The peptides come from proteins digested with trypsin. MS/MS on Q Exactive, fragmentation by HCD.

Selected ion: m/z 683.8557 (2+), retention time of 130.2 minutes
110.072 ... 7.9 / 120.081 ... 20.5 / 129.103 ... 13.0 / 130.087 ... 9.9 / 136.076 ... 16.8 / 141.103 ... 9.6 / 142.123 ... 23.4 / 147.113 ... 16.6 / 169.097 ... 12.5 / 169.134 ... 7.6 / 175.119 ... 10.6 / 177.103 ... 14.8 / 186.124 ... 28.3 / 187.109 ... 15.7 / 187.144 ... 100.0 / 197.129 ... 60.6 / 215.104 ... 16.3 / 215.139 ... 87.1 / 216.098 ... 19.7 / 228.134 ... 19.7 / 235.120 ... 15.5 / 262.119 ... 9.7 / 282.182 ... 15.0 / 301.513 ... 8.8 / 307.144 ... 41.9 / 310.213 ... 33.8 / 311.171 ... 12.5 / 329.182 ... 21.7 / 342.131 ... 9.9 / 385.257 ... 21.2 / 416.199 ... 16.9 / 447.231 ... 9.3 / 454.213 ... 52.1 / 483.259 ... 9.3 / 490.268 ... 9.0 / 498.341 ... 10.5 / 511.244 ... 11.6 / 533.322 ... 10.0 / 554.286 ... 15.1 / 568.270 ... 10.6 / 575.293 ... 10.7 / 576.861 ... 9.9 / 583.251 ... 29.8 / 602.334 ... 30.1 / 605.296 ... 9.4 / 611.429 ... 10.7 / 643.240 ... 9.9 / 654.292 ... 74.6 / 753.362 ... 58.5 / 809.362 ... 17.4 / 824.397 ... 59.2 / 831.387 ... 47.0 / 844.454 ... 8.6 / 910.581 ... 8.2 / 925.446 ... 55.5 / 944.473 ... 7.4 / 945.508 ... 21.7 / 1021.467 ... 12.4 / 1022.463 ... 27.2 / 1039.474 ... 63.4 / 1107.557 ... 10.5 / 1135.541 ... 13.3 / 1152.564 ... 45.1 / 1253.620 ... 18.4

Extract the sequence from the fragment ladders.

Precursor neutral mass is 1365.697 Da (m/z 683.8557, charge state 2+).

y ladder, read from the C-terminal end, beginning with water plus a proton (19.018):
y1 147.113: +128.095 = K
y2 307.144: +160.031 = C(+57.02)
y3 454.213: +147.069 = F
y4 583.251: +129.038 = E
y5 654.292: +71.041 = A
y6 753.362: +99.070 = V
y7 824.397: +71.035 = A
y8 925.446: +101.049 = T
y10 1152.564: +227.118 = a mass that would fit L/I + N, or Q + V
y11 1253.620: +101.056 = T
Last y -> MH+ (whole peptide): 113.08 = L/I

Combined: LT[227.118]TAVAEFC[Carbamidomethyl]K. These steps give only the mass of each gap. Mass does not tell L from I, so L stands for either.

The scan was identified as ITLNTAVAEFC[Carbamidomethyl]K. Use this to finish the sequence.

227.118 Da is LN, whose residues add up to 227.127.
Total: 1365.696 Da calculated, 1365.697 Da from the precursor.

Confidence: 99%
Explained peaks:
147.11,y1
307.14,y2
454.21,y3
583.25,y4
654.29,y5
753.36,y6
824.40,y7
925.45,y8
1152.56,y10
1253.62,y11
215.14,b2
129.10,y1-18
130.09,y1-17
1022.46,y9-17
511.24,y9-18^2+
1135.54,y10-17
197.13,b2-18
310.21,b3-18
187.14,a2
216.10,internal NT
228.13,internal LN
311.17,internal TLN-18
329.18,internal TLN
120.08,F immonium